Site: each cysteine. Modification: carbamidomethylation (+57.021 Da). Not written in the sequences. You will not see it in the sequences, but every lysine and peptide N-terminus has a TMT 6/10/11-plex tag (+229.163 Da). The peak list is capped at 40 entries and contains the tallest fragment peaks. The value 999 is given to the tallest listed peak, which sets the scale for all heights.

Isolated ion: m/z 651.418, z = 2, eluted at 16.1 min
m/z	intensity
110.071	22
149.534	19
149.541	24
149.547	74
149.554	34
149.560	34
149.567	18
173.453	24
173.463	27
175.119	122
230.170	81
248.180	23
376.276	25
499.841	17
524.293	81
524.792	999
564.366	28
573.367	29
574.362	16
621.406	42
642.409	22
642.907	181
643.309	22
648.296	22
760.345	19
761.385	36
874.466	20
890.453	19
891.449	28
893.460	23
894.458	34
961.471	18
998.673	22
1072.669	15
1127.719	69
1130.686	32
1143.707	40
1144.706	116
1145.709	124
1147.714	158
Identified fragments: 175.119 [y1], 998.673 [b5], 499.841 [b5^2+], 1127.719 [b6], 564.366 [b6^2+], 642.409 [parent-H2O^2+], 642.907 [parent-NH3^2+], 230.170 [whole tag]
Assignment: LQKGLER
Estimated confidence: speculative
Close rivals: AKNLIER - speculative
Different peptides fit this precursor.
Neutral mass: 1300.821 Da

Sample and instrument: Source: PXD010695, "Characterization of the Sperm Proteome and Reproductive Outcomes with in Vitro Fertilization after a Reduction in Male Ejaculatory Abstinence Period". Sample origin: Homo sapiens. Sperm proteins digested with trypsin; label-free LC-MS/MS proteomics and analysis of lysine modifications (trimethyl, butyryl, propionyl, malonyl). Sample conditions: material: sperm from semen; clinical group: normal. The digestion used trypsin. The instrument was Orbitrap Fusion, and the fragmentation method was HCD.